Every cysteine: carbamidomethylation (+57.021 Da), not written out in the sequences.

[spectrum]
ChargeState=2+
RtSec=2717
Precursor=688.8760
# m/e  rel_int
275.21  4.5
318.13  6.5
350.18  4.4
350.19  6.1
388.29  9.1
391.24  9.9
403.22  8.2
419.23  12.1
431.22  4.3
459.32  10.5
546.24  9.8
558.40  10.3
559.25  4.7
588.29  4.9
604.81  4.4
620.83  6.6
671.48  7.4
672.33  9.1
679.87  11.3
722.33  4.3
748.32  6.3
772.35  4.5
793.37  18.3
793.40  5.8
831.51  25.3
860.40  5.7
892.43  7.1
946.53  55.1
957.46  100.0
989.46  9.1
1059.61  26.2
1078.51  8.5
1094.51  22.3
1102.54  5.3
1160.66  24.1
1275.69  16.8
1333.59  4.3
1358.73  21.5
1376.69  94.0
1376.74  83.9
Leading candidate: QCKECLAVLKK, fairly confident
Molecular formula: C58H105N17O17S2
Theoretical neutral mass: 1375.7316 Da
Mass error: +4.3 ppm
Bond coverage: 5 of 10
Explained peaks:
* 1376.74 = parent
* 831.51 = y7
* 679.87 = parent-H2O²⁺
* 558.40 = y5
* 546.24 = b4
* 388.29 = y3
* 989.46 = b8
* 671.48 = y6
* 1102.54 = b9
* 275.21 = y2
Probable second peptide in the scan: GLEWVATDAGGSSK (2+), giving y8 722.33, y9 793.37, y10 892.43, y11 1078.51

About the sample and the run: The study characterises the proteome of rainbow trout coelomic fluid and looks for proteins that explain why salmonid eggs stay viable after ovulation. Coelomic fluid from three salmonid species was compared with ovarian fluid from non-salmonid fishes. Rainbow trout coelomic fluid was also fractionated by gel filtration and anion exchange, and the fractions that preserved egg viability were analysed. Enzyme: trypsin. These spectra were measured on timsTOF Pro.